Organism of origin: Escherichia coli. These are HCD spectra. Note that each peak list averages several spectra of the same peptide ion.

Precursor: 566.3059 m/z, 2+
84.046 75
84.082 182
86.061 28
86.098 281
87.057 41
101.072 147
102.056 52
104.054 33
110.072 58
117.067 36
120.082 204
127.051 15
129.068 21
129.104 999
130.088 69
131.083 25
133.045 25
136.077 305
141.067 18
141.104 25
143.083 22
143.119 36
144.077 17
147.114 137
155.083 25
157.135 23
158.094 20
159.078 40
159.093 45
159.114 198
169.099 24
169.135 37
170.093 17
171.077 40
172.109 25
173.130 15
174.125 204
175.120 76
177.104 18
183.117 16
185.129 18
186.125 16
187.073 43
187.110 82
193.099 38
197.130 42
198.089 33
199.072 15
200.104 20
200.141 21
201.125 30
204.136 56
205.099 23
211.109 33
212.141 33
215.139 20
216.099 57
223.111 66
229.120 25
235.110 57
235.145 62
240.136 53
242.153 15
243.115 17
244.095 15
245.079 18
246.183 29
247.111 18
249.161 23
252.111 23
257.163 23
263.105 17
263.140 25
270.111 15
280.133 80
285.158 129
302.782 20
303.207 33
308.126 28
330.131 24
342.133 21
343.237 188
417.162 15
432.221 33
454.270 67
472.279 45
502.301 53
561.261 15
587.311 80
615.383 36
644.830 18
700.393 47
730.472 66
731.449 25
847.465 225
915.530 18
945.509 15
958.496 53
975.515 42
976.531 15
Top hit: [Carbamidomethyl]-VQFIDEPVK
Probability correct: 0.99
Also possible: none found
Modified residues: carbamidomethylation on the N-terminus
Chemical formula: C52H82N12O16
Theoretical neutral mass: 1130.5972 Da
Explained intensity: 53%
Cleavages seen: 8 of 8
Source protein: Probable L,D-transpeptidase YbiS (ybiS, P0AAX8)
Order taken from the database: none
Assignments: 129.104 = a1; 86.098 = L/I immonium; 847.465 = y7; 120.082 = F immonium; 343.237 = y3; 84.082 = K-NH3 immonium; 101.072 = Q immonium; 147.114 = y1; 285.158 = b2; 587.311 = y5; 84.046 = E-H2O immonium; 130.088 = y1-NH3; 454.270 = y4-H2O; 958.496 = y8-NH3; 102.056 = E immonium; 700.393 = y6; 472.279 = y4; 197.130 = int(PV); 975.515 = y8; 169.135 = int(PV-CO); 201.125 = int(ID-CO); 246.183 = y2; 229.120 = int(ID); 257.163 = a2; 342.133 = int(DEP); 245.079 = int(DE); 976.531 = y8 iso1